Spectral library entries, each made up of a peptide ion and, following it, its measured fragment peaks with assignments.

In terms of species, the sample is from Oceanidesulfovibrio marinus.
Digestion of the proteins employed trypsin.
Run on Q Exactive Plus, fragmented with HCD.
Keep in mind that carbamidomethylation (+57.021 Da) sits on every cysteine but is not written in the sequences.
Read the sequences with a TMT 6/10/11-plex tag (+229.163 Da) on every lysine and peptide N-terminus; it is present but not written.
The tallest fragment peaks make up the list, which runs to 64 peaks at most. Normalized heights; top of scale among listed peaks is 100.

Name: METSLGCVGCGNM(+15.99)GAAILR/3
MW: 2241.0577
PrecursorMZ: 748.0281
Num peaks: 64
110.072 40
133.043 50 imm. C(cam)
136.076 8
175.119 50 y1
185.092 8
213.087 9
218.059 22 internal GC
230.113 100
230.170 30 whole tag
232.111 8
248.180 14
288.202 45 y2
331.162 12
376.275 24
387.206 22
396.211 11
401.286 23 y3
424.722 14
459.233 13
468.781 24
472.324 30 y4
487.748 8
490.253 9 b2
496.755 12
539.759 8 y10(2+)
543.360 10 y5
560.360 38
561.820 8
587.308 8
587.810 9
591.298 14 b3
600.382 49 y6
601.306 13
615.358 11
618.363 11
660.322 26 b4-H2O
678.332 60 b4
680.361 21
683.415 9 y7-CH4SO
727.082 20
742.068 8
761.406 9
773.407 9 b5-H2O
791.421 38 b5
791.863 9
848.437 46 b6
854.484 29 y9-CH4SO
861.460 8 y8
876.479 11
877.483 11
917.459 41
918.476 39 y9
980.473 17 a7
1008.468 53 b7
1014.511 12 y10-CH4SO
1040.546 9
1042.532 8
1063.546 16
1071.535 47 y11-CH4SO
1078.513 13 y10
1107.536 16 b8
1135.533 39 y11
1164.567 15 b9
1265.632 8
Posterior probability: 99%

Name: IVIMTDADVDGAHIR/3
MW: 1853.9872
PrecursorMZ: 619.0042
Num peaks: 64
104.053 37 imm. M
110.071 9 imm. H
159.076 5 internal DA-CO
175.119 22 y1
187.071 10 internal DA
187.107 12 internal DV-CO
189.087 3 internal TD-CO
199.071 3 internal TD-H2O
213.134 8 y3(2+)
215.084 6
215.102 6 internal DV
217.081 19 internal TD
220.255 15
230.113 35
230.170 11 whole tag
277.164 13 y5(2+)
288.118 5 internal TDA
288.202 11 y2
302.098 8 internal DAD
315.259 8 a1
330.111 6 internal MTD-H2O
334.677 11 y6(2+)
343.254 21 b1
343.727 5
348.122 4 internal MTD
371.247 4
376.275 4
381.152 4 internal DGAH
384.211 8 y7(2+)
385.245 15
394.251 5
403.145 10 internal TDAD
425.261 12 y3
441.724 5 y8(2+)
442.322 43 b2
442.759 6
472.272 4
477.243 3 y9(2+)
496.298 5 y4
506.316 3
535.791 4
553.320 67 y5
554.405 4
555.406 100 b3
605.350 5
624.320 4
633.415 7
650.335 3 y6-H2O
651.323 4 y6-NH3
668.347 75 y6
686.446 51 b4
767.415 31 y7
787.495 11 b5
882.442 29 y8
895.508 5
902.521 24 b6
906.460 7
953.480 12 y9
973.559 4 b7
1006.530 7
1068.507 11 y10
1080.625 4
1088.584 24 b8
1169.553 5 y11
Posterior probability: 99%

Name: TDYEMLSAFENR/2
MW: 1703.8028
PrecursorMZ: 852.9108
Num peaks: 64
110.072 7
112.087 7 imm. R-NH3
120.081 21 imm. F
136.076 11 imm. Y
158.092 10 y1-NH3
173.150 8
175.119 50 y1
175.156 8
176.159 11
213.220 5
213.233 6
213.345 5
213.358 5
230.170 74 whole tag
248.180 16
255.109 6
262.150 5
272.135 23 y2-NH3
277.117 7 internal FE
279.134 10
287.191 7
289.161 88 y2
303.222 11 a1
331.217 26 b1
349.227 5
366.140 5
376.275 24
418.202 5 y3
446.244 100 b2
526.253 10
545.313 9
548.246 5 y4-NH3
561.771 5
565.275 6 y4
581.312 5 a3
609.308 11 b3
623.873 11
636.311 6 y5
710.355 6 a4
723.340 13 y6
738.350 30 b4
821.990 7
830.899 8
831.383 8
836.430 10 y7
843.901 29 precursor-H2O(2+)
844.401 43 precursor-NH3(2+)
869.390 25 b5
967.466 17 y8
982.475 23 b6
1051.497 6 b7-H2O
1069.509 14 b7
1096.513 8 y9
1122.532 9 b8-H2O
1140.541 14 b8
1259.571 36 y10
1287.613 10 b9
1374.597 13 y11
1416.655 15 b10
1475.639 6
1530.672 6
1531.675 6
1546.684 20
1547.684 28
Posterior probability: 99%